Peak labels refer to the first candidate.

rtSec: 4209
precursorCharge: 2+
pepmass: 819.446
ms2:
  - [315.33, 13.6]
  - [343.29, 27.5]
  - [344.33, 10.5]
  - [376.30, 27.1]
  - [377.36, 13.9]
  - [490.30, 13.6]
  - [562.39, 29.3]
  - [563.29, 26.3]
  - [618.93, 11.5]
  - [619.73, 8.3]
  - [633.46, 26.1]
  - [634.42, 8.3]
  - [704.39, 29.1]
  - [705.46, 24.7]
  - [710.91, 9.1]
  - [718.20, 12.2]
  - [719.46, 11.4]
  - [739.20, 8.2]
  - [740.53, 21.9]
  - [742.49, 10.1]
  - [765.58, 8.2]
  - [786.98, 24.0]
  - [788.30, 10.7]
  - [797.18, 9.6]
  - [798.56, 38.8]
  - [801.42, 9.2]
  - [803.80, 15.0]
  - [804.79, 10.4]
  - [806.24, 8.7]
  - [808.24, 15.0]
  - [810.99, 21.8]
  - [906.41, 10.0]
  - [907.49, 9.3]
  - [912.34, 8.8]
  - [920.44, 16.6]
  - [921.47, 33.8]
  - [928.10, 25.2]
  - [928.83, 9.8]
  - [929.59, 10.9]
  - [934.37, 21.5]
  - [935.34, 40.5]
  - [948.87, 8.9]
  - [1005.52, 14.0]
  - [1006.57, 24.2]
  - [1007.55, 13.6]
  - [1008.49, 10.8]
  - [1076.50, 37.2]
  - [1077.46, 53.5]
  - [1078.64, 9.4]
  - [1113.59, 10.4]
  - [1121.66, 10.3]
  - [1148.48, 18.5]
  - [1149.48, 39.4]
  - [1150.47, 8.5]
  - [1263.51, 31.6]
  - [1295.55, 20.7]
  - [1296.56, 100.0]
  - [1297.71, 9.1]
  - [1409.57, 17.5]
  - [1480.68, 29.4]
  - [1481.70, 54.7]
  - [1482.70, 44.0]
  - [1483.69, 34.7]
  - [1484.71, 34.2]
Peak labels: 315.33 -> a1; 343.29 -> b1; 376.30 -> y1; 490.30 -> b2; 562.39 -> y2; 633.46 -> y3; 634.42 -> y3 isotope; 704.39 -> y4; 920.44 -> y6; 934.37 -> b5; 1005.52 -> b6; 1076.50 -> b7; 1148.48 -> y7; 1295.55 -> y8
ID: (+229.16)-IFC(+125.05)SEAAWK(+229.16)
Certainty: almost certain
PTMs: a TMT 6/10/11-plex tag on the N-terminus, N-ethylmaleimide on C3 and a TMT 6/10/11-plex tag on K9
Elemental formula: C71[13C]8H118N14[15N]2O19S
Share of listed intensity explained: 23%
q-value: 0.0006
Species: Mus musculus
Order not shown by the fragments: S4-E5

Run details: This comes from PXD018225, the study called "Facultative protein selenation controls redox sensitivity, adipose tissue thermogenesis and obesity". Biological source: Mus musculus. The protease used was trypsin. The spectra come from LTQ Orbitrap Velos, and fragmentation was by CID. The fragment scans are low resolution (about ±0.5 m/z).